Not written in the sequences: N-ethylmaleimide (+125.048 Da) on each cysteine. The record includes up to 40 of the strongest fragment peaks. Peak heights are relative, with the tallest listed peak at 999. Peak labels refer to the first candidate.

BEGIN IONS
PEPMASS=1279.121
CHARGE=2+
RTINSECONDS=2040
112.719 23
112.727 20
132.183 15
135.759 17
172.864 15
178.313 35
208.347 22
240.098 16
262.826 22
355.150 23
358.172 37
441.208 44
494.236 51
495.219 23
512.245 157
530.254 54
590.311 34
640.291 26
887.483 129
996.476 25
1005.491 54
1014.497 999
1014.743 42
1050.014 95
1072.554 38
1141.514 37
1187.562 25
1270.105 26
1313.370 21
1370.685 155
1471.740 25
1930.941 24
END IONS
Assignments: 590.311 y5 | 887.483 y8 +PTV | 1072.554 y10 +GQ | 1370.685 y13 +PNS | 1471.740 y14 +T | 1930.941 y19 | 1014.497 y20^2 +P | 1050.014 y21^2 +A | 358.172 b4 | 530.254 b6 +TA | 1187.562 b13 | 1005.491 y20-18^2 | 441.208 b5-18 | 512.245 b6-18 | 1270.105 prec-18^2
Top hit: SAQATAPPSSSTTPNSGQPTVQSEVK
Confidence: probable
Formula: C105H173N31O43
Monoisotopic mass: 2556.2304 Da
Intensity explained: 81%
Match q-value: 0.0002
Organism: Rhodotorula toruloides
Observed mass: 2556.227 Da

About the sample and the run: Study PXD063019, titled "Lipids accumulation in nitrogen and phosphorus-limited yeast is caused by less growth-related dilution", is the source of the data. Species listed for the study: Yarrowia lipolytica and Rhodotorula toruloides. Conditions of this sample: strain: IFO0880; material: cells; method: label-free data-dependent acquisition, Orbitrap Fusion Lumos. Protein cleavage by trypsin. Ion dissociation was performed by HCD.